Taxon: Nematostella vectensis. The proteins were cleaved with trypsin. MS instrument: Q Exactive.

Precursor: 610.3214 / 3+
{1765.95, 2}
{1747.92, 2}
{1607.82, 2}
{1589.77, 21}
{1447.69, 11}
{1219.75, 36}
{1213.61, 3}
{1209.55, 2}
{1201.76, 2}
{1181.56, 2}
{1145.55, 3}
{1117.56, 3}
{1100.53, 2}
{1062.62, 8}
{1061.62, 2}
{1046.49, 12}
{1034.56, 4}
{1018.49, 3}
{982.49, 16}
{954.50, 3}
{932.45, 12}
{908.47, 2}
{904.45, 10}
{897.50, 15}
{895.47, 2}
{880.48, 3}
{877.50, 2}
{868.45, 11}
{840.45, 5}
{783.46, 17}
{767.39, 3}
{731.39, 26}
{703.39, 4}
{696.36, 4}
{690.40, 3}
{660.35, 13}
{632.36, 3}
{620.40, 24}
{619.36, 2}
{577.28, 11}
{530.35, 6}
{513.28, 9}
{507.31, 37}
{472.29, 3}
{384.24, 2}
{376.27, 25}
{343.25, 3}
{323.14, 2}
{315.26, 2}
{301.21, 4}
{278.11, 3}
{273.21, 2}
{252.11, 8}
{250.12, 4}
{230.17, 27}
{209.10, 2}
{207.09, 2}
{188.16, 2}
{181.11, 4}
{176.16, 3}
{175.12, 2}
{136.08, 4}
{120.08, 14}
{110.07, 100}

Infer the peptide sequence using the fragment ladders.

Precursor neutral mass is 1827.942 Da (m/z 610.3214, charge state 3+).

The y ions, taken from the C-terminus, build up from water plus a proton (19.018):
y1 376.27: +357.25 = K(+229.16)
y2 507.31: +131.04 = M
y3 620.40: +113.09 = L/I
y4 783.46: +163.06 = Y
y5 897.50: +114.04 = N
y6 1034.56: +137.06 = H
Last y ion to MH+: 794.39 = a stretch of undetermined residues

From the N-terminus, the b series, with one proton (1.007) as its origin:
b1 301.21: +300.20 = A with the terminal +229.16
b3 577.28: +276.07 = a gap (could be E + M(+15.99), in either order)
b ion 932.45: +355.17 = a stretch of undetermined residues
b ion 1046.49: +114.04 = N
b ion 1209.55: +163.06 = Y
What is left from the last b ion to MH+ less water: 601.39 = a stretch of undetermined residues

Across the two ladders, b 577.28 to the complement of y 1034.56: 218.12 = a gap (could be A + F, in either order)

Putting the steps together: (+229.16)-A[276.07][218.12]HNYLMK(+229.16). This is not a full sequence. Mass does not tell L from I, so L stands for either.

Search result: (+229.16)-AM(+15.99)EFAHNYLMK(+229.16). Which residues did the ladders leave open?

M(+15.99)E weighs 276.078, for the gap of 276.07.
FA weighs 218.106, for the gap of 218.12.
Calculated mass 1827.942 Da; observed 1827.942 Da.

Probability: 99%
Labelled peaks:
* 110.07 = imm. H
* 120.08 = imm. F
* 136.08 = imm. Y
* 181.11 = internal AH-CO
* 209.10 = internal AH
* 230.17 = whole tag
* 250.12 = internal NY-CO
* 252.11 = internal HN
* 273.21 = a_1
* 278.11 = internal NY
* 301.21 = b_1
* 323.14 = internal AHN
* 376.27 = y_1
* 384.24 = b_2-CH4SO
* 507.31 = y_2
* 513.28 = b_3-CH4SO
* 577.28 = b_3
* 620.40 = y_3
* 660.35 = b_4-CH4SO
* 731.39 = b_5-CH4SO
* 783.46 = y_4
* 868.45 = b_6-CH4SO
* 880.48 = y_5-NH3
* 897.50 = y_5
* 904.45 = a_6
* 932.45 = b_6
* 982.49 = b_7-CH4SO
* 1034.56 = y_6
* 1046.49 = b_7
* 1145.55 = b_8-CH4SO
* 1181.56 = a_8
* 1209.55 = b_8